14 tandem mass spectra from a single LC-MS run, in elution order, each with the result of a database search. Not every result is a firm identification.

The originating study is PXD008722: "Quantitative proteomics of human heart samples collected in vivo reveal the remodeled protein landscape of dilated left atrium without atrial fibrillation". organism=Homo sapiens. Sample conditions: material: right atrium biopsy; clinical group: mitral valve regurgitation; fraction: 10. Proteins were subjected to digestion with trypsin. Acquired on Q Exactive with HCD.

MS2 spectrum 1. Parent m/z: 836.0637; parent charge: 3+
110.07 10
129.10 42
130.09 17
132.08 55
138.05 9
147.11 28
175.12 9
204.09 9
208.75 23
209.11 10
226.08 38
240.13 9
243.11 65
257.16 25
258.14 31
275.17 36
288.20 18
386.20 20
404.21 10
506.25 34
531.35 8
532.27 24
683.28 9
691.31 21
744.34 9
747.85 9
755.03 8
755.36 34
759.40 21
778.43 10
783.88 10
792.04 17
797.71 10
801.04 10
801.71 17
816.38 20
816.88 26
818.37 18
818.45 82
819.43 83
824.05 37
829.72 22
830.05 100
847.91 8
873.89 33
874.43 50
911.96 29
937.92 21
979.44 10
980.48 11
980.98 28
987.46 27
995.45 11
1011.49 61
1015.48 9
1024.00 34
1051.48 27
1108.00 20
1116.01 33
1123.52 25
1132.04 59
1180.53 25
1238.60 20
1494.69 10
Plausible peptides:
#1 NQSESHKQAQENLHDQVQEQK via the M+1 peak (prob. 99%)
Identified fragments: y1 147.11, y2 275.17, y3 404.21, y4 532.27, y6 759.40, y7 874.43, y8 1011.49, y8^2 506.25, y13^2 783.88, y14^2 847.91, y15^2 911.96, y16^2 980.48, y17^2 1024.00, y19^2 1132.04, y19^3 755.03, y20^3 797.71, b2 243.11, b6 683.28, b12^2 691.31, b13 1494.69, b13^2 747.85, b14^2 816.38, b15^2 873.89, b16^2 937.92, b17^2 987.46, b18^2 1051.48, b19^2 1116.01, y1-H2O 129.10, y1-NH3 130.09, y2-H2O 257.16, y2-NH3 258.14, y3-H2O 386.20, y17-NH3^2 1015.48, y19-NH3^2 1123.52, b2-NH3 226.08, prec-H2O^3 829.72, prec-NH3^3 830.05, Imm-H 110.07, y19^3 iso1 755.36, b14^2 iso1 816.88, y16^2 iso1 980.98

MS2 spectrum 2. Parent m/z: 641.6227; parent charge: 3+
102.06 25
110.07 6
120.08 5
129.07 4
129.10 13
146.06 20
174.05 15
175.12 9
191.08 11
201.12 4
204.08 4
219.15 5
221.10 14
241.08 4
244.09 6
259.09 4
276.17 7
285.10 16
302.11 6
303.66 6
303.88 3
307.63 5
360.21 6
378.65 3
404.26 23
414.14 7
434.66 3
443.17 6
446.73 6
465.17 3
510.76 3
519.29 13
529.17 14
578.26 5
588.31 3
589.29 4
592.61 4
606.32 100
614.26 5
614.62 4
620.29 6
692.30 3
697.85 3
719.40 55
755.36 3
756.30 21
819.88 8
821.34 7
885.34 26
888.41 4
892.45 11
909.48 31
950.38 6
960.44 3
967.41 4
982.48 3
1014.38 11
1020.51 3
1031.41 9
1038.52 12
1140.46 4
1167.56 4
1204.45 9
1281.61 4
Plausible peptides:
#1 M(+15.99)HEDINEEW(+3.99)ISDKTR (prob. 90%)
Identified fragments: y1 175.12, y2 276.17, y3 404.26, y4 519.29, y5 606.32, y5^2 303.66, y6 719.40, y6^2 360.21, y7 909.48, y8 1038.52, y9 1167.56, y10 1281.61, y11^2 697.85, y12^2 755.36, y13^2 819.88, y14^2 888.41, y14^3 592.61, b2 285.10, b3 414.14, b4 529.17, b6 756.30, b6^2 378.65, b7 885.34, b7^2 443.17, b8 1014.38, b9 1204.45, y5-H2O 588.31, y5-NH3 589.29, y7-NH3 892.45, y7-NH3^2 446.73, y8-H2O 1020.51, y8-H2O^2 510.76, b2-CH4SO 221.10, b4-CH4SO 465.17, b5-CH4SO 578.26, b6-CH4SO 692.30, b7-CH4SO 821.34, b7-NH3^2 434.66, b8-CH4SO 950.38, b9-CH4SO 1140.46, prec-CH4SO^3 620.29, IS internal 201.12, EE-H2O internal 241.08, NE internal 244.09, EE internal 259.09, Imm-E 102.06, Imm-H 110.07

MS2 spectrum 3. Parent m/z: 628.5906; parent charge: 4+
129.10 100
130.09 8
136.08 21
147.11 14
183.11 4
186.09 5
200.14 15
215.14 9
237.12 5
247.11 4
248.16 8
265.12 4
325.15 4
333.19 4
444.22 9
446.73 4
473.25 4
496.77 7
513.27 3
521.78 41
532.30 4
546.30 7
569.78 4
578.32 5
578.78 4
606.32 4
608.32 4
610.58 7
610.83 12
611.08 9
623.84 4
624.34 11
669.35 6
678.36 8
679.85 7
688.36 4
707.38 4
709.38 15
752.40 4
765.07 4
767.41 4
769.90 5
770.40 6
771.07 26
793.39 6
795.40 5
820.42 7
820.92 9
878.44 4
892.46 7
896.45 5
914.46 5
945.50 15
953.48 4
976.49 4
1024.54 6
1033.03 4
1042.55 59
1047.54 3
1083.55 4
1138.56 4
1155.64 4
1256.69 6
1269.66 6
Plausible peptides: no peptide assigned

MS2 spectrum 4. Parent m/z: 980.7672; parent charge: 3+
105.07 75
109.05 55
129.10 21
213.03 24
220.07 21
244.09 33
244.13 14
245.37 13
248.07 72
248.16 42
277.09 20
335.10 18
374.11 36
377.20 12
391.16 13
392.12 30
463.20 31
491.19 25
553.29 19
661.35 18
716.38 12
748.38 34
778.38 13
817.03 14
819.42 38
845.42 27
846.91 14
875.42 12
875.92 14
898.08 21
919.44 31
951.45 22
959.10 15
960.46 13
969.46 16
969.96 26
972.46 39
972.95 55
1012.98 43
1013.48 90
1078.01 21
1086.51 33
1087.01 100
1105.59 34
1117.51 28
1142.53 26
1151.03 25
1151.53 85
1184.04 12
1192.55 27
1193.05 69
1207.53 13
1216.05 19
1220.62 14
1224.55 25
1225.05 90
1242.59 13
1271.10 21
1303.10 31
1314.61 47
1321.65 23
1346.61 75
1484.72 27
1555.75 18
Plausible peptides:
#1 SC(+57.02)SGVM(+15.99)EFSTSGHAYTDTGKASGNLETK via the M+2 peak (prob. 99%)
Identified fragments: y2 248.16, y3 377.20, y6 661.35, y7 748.38, y8 819.42, y11 1105.59, y11^2 553.29, y12 1220.62, y13 1321.65, y14 1484.72, y15 1555.75, y15^2 778.38, y16^2 846.91, y17^2 875.42, y19^2 969.46, y20^2 1012.98, y21^2 1086.51, y22^2 1151.03, y23^2 1224.55, b2 248.07, b3 335.10, b4 392.12, b5 491.19, y1-H2O 129.10, y19-H2O^2 960.46, y21-NH3^2 1078.01, y22-NH3^2 1142.53, y23-CH4SO^2 1192.55, y23-NH3^2 1216.05, b4-H2O 374.11, a2 220.07, a5 463.20, SGV internal 244.13, SGVM(+15.99) internal 391.16, y17^2 iso1 875.92, y19^2 iso1 969.96, y20^2 iso1 1013.48, y21^2 iso1 1087.01, y22^2 iso1 1151.53, y23-CH4SO^2 iso1 1193.05, y23^2 iso1 1225.05

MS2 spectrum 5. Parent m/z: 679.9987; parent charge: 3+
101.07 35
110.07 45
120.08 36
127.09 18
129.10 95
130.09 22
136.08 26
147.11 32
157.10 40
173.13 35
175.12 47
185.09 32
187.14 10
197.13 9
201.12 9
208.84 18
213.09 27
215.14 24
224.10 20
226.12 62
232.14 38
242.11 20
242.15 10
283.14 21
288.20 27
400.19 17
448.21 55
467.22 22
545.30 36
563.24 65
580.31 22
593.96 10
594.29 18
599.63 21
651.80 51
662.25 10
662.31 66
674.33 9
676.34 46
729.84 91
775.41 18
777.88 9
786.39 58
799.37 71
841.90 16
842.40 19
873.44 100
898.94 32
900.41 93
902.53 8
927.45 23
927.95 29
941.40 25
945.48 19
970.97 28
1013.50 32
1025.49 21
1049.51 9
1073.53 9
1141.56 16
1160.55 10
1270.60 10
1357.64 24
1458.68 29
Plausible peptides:
#1 PSGPQLTSEQLTHVDSEGR (prob. 99%)
Identified fragments: y1 175.12, y2 232.14, y4 448.21, y5 563.24, y6 662.31, y7 799.37, y7^2 400.19, y8 900.41, y9 1013.50, y10 1141.56, y11 1270.60, y12 1357.64, y13 1458.68, y13^2 729.84, y14^2 786.39, y16^2 898.94, y16^3 599.63, y17^2 927.45, y18^2 970.97, b2 185.09, b3 242.11, b5 467.22, b6 580.31, b10 1025.49, y14-NH3^2 777.88, y15-NH3^2 841.90, b3-H2O 224.10, a2 157.10, prec-NH3^3 674.33, LT-CO internal 187.14, LT-H2O internal 197.13, LT internal 215.14, PQ internal 226.12, QL internal 242.15, GPQ internal 283.14, Imm-Q 101.07, Imm-H 110.07, y15-NH3^2 iso1 842.40, y17^2 iso1 927.95

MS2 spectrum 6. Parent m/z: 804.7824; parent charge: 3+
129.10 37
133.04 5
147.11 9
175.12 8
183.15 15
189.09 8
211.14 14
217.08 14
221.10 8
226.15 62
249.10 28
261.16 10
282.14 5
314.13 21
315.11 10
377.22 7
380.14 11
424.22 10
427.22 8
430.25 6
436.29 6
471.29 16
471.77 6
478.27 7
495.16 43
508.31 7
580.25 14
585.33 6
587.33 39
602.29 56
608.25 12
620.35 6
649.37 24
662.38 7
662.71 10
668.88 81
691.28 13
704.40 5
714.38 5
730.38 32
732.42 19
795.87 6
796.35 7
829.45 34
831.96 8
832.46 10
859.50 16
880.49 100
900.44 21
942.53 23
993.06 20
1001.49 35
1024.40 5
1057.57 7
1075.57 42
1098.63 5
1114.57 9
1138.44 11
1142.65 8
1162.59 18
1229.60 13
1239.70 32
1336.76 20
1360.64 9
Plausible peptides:
#1 SEPLPKPPASAPPSILVKPENSR via the M+1 peak (prob. 99%)
Identified fragments: y1 175.12, y5 602.29, y6 730.38, y7 829.45, y8 942.53, y8^2 471.77, y10 1142.65, y11 1239.70, y11^2 620.35, y12 1336.76, y12^2 668.88, y13^2 704.40, y16^2 831.96, y17^2 880.49, y19^2 993.06, y21^3 732.42, b2 217.08, b3 314.13, b4 427.22, b11 1075.57, b11-H2O 1057.57, a2 189.09, PL-CO internal 183.15, PL internal 211.14, PK internal 226.15, PPS internal 282.14, PPASA internal 424.22, PLPK internal 436.29, PPSIL internal 508.31, y16^2 iso1 832.46

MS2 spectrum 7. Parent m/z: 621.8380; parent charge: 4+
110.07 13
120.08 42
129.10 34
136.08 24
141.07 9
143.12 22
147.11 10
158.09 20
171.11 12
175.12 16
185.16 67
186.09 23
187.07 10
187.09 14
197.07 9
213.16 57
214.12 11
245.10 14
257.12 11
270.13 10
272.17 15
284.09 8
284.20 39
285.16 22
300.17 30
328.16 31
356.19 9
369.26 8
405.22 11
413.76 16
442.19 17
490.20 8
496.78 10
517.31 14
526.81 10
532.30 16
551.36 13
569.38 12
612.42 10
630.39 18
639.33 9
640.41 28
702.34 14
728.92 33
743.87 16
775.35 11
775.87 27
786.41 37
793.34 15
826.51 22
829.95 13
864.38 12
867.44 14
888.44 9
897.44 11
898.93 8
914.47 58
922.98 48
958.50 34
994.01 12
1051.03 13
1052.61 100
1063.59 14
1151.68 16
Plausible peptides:
#1 VLAVNAAGESDPAHVPEPVLVKDR via the M+1 peak (prob. 99%)
Identified fragments: y1 175.12, y4 517.31, y5 630.39, y7 826.51, y7^2 413.76, y9 1052.61, y9^2 526.81, y10 1151.68, y13^2 728.92, y15^2 829.95, y17^2 922.98, y18^2 958.50, y18^3 639.33, y19^2 994.01, y20^2 1051.03, b2 213.16, b3 284.20, y1-NH3 158.09, y17-NH3^2 914.47, a2 185.16, AV-CO internal 143.12, AV internal 171.11, NA internal 186.09, GE internal 187.07, VN internal 214.12, NAA internal 257.12, AVN internal 285.16, AVNA internal 356.19, PAHV internal 405.22, Imm-H 110.07

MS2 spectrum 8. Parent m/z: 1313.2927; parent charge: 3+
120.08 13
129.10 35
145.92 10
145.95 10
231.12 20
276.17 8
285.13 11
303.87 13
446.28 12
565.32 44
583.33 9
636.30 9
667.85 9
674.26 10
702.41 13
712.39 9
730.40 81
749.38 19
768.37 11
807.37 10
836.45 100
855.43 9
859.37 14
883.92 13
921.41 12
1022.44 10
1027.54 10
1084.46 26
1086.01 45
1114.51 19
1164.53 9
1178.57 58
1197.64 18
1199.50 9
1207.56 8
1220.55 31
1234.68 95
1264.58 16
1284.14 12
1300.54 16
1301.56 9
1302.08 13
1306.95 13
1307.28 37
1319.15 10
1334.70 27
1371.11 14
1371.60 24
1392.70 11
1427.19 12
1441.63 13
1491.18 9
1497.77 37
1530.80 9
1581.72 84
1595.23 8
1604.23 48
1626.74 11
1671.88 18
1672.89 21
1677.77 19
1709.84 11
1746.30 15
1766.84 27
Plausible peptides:
#1 LGFKHFPEAGIHYPDSTTGDGKPLATDYNGNC(+57.02)SLEK via the M+1 peak (prob. 99%)
Identified fragments: y5 636.30, y7 807.37, y8 921.41, y9 1084.46, y10 1199.50, y11 1300.54, y12 1371.60, y14 1581.72, y16 1766.84, y16^2 883.92, y23^2 1220.55, y24^2 1302.08, y28^2 1491.18, y30^2 1604.23, y31^2 1677.77, y32^2 1746.30, b4 446.28, b5 583.33, b6 730.40, b9 1027.54, b11 1197.64, b12 1334.70, b12^2 667.85, b13 1497.77, b13^2 749.38, b15 1709.84, b15^2 855.43, b20^2 1086.01, b21^2 1114.51, b22^2 1178.57, b25^2 1319.15, b27^2 1427.19, y1-H2O 129.10, y30-H2O^2 1595.23, b5-H2O 565.32, b6-H2O 712.39, a6 702.41, prec-H2O^3 1306.95, prec-NH3^3 1307.28, FK internal 276.17, HF internal 285.13, Imm-F 120.08

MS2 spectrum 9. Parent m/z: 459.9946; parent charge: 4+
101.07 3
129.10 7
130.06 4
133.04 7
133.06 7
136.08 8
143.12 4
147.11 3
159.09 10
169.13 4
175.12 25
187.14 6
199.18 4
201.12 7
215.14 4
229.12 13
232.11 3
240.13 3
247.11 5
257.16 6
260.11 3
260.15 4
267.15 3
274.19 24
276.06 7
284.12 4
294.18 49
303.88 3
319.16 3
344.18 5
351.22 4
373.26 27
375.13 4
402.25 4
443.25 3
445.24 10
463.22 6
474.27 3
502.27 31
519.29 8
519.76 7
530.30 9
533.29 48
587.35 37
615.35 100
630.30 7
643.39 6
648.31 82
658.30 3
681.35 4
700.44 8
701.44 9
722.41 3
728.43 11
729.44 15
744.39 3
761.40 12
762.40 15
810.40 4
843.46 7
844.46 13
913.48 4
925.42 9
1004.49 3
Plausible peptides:
#1 EKLQWLLDESFKGDK via the M+1 peak (prob. 85%)
#2 anything else (prob. 15%)
Identified fragments: y1 147.11, y3 319.16, y6 681.35, y7 810.40, y8 925.42, y8^2 463.22, y9^2 519.76, y1-H2O 129.10, b2-H2O 240.13, Imm-Q 101.07, Imm-W 159.09

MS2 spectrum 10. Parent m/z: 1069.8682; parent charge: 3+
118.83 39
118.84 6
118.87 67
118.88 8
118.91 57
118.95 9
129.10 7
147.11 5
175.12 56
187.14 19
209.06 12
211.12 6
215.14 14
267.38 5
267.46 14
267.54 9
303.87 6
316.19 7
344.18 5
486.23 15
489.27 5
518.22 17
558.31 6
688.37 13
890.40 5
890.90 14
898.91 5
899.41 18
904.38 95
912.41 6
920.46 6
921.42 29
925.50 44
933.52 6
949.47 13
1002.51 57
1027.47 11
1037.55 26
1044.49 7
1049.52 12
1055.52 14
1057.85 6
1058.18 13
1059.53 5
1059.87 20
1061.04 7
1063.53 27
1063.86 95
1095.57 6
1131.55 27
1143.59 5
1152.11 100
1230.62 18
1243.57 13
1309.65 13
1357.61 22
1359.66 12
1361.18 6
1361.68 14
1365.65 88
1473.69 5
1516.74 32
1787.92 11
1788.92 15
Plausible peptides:
#1 AREEAMTDLPAGDRLTGIPSHILNSSPSDR via the M+1 peak (prob. 60%)
#2 anything else (prob. 40%)
Identified fragments: y1 175.12, y12 1309.65, y17^2 925.50, y21^2 1095.57, y22^2 1152.11, y26^2 1361.18, b4 486.23, b8 904.38, b13 1357.61, b18^2 949.47, b29^2 1516.74, y19-H2O^2 1002.51, y22-NH3^2 1143.59, b2-NH3 211.12, prec-H2O^3 1063.53, prec-NH3^3 1063.86, LT-CO internal 187.14, LT internal 215.14, y26^2 iso1 1361.68

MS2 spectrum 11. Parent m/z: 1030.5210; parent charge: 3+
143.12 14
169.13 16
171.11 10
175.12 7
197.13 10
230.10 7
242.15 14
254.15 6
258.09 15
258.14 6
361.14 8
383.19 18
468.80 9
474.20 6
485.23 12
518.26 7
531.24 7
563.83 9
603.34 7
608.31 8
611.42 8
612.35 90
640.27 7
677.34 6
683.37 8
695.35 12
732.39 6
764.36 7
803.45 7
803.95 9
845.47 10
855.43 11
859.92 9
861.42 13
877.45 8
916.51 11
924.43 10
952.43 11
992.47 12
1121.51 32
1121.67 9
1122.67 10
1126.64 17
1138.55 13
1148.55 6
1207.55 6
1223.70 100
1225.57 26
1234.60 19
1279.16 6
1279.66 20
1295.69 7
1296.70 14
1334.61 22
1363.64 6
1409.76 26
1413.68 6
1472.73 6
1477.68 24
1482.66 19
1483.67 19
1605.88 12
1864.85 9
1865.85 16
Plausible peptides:
#1 AVSSADPRAPGESPC(+57.02)PVGEPPLALENAASLK via the M+2 peak (prob. 90%)
Identified fragments: y6 603.34, y7 732.39, y8 845.47, y9 916.51, y11 1126.64, y11^2 563.83, y12 1223.70, y12^2 612.35, y14 1409.76, y16 1605.88, y16^2 803.45, y25^2 1279.16, b2 171.11, b3 258.14, b6 531.24, b9 855.43, b12 1138.55, b13 1225.57, b15 1482.66, b19 1864.85, b11-NH3 992.47, b12-NH3 1121.51, b25-NH3^2 1234.60, a2 143.12, PV-CO internal 169.13, PV internal 197.13, PC(+57.02)-CO internal 230.10, PVG internal 254.15, PC(+57.02) internal 258.09, SSAD internal 361.14, PVGE internal 383.19, PRAPGE internal 608.31, PC(+57.02)PVGE internal 640.27, y16^2 iso1 803.95, y25^2 iso1 1279.66, b15 iso1 1483.67, b19 iso1 1865.85

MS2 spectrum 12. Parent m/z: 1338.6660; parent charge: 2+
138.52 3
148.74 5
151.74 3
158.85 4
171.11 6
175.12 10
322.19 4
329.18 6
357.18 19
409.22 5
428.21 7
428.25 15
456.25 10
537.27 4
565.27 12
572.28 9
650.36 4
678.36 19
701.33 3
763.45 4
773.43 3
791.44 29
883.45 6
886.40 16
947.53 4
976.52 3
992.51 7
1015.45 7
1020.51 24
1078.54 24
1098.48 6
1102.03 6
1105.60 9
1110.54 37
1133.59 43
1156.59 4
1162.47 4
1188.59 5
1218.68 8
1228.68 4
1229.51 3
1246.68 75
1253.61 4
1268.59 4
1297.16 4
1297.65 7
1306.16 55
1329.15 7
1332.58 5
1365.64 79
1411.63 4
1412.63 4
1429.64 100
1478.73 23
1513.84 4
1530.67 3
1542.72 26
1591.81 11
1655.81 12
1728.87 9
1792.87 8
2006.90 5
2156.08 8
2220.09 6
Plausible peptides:
#1 VAEGVPTTQHLLPGLM(+15.99)EGQEYSFR via the M+1 peak (prob. 99%)
Identified fragments: y1 175.12, y2 322.19, y3 409.22, y4 572.28, y5 701.33, y7 886.40, y8 1015.45, y9 1162.47, y11 1332.58, y12 1429.64, y13 1542.72, y14 1655.81, y15 1792.87, y19 2220.09, y19^2 1110.54, y21^2 1188.59, b2 171.11, b4 357.18, b5 456.25, b9 883.45, b10 1020.51, b11 1133.59, b12 1246.68, b15 1513.84, y9-CH4SO 1098.48, y11-CH4SO 1268.59, y12-CH4SO 1365.64, y12-H2O 1411.63, y13-CH4SO 1478.73, y14-CH4SO 1591.81, y15-CH4SO 1728.87, y19-CH4SO 2156.08, y19-CH4SO^2 1078.54, y19-NH3^2 1102.03, y21-CH4SO^2 1156.59, b12-H2O 1228.68, a4 329.18, a5 428.25, a10 992.51, a11 1105.60, a12 1218.68, prec-CH4SO^2 1306.16, prec-H2O^2 1329.15, PTTQ internal 428.21, PTTQH internal 565.27, PTTQHL internal 678.36, y12-H2O iso1 1412.63

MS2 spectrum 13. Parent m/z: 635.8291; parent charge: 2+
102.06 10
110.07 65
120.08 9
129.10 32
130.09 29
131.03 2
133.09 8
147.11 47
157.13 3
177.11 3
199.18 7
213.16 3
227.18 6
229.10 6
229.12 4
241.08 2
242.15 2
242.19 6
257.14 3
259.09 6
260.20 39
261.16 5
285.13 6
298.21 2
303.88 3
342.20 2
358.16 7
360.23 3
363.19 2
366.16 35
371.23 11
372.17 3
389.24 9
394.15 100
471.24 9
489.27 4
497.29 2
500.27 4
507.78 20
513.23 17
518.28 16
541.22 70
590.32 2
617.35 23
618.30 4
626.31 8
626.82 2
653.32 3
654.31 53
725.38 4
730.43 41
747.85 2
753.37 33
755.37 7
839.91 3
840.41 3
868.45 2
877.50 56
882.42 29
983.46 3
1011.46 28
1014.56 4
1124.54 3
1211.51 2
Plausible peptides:
#1 C(+39.99)LHFLVEELK (prob. 75%)
#2 anything else (prob. 25%)
Identified fragments: y1 147.11, y2 260.20, y3 389.24, y4 518.28, y5 617.35, y6 730.43, y7 877.50, y8 1014.56, y8^2 507.78, b3 394.15, b4 541.22, b5 654.31, b6 753.37, b7 882.42, b8 1011.46, b9 1124.54, y1-H2O 129.10, y1-NH3 130.09, y2-H2O 242.19, y3-H2O 371.23, y4-H2O 500.27, a2 229.10, a3 366.16, a4 513.23, a5 626.31, a6 725.38, a8 983.46, prec-H2O^2 626.82, LV internal 213.16, VE internal 229.12, EE-H2O internal 241.08, HF-CO internal 257.14, EE internal 259.09, FL internal 261.16, HF internal 285.13, LVE internal 342.20, VEE internal 358.16, FLV internal 360.23, EEL internal 372.17, LVEE internal 471.24, FLVE internal 489.27, HFLV internal 497.29, Imm-E 102.06, Imm-H 110.07, Imm-F 120.08

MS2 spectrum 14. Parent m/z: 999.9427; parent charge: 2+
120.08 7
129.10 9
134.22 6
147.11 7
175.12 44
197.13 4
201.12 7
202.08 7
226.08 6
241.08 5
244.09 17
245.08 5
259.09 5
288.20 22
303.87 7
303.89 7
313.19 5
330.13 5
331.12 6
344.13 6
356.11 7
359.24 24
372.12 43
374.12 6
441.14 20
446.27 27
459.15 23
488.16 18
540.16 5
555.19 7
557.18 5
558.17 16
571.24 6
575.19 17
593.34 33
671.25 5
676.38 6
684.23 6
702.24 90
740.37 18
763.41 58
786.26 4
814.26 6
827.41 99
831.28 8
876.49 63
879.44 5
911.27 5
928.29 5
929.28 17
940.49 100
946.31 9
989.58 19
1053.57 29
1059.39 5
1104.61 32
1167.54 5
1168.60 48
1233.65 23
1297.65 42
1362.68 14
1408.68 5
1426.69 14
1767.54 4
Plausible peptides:
#1 C(+39.99)DLSNEEDILSM(+15.99)FSAIR (prob. 70%)
#2 anything else (prob. 30%)
Identified fragments: y1 175.12, y2 288.20, y3 359.24, y4 446.27, y5 593.34, y6 740.37, y7 827.41, y8 940.49, y9 1053.57, y10 1168.60, y11 1297.65, y12 1426.69, b3 372.12, b4 459.15, b6 702.24, b7 831.28, b8 946.31, b9 1059.39, y6-CH4SO 676.38, y7-CH4SO 763.41, y8-CH4SO 876.49, y9-CH4SO 989.58, y10-CH4SO 1104.61, y11-CH4SO 1233.65, y12-CH4SO 1362.68, y12-H2O 1408.68, b4-H2O 441.14, b5-H2O 555.19, b6-H2O 684.23, b7-NH3 814.26, b8-H2O 928.29, b8-NH3 929.28, a3 344.13, LS internal 201.12, SN internal 202.08, NE-H2O internal 226.08, EE-H2O internal 241.08, NE internal 244.09, ED internal 245.08, EE internal 259.09, SNE internal 331.12, EED-H2O internal 356.11, EED internal 374.12, NEED internal 488.16, Imm-F 120.08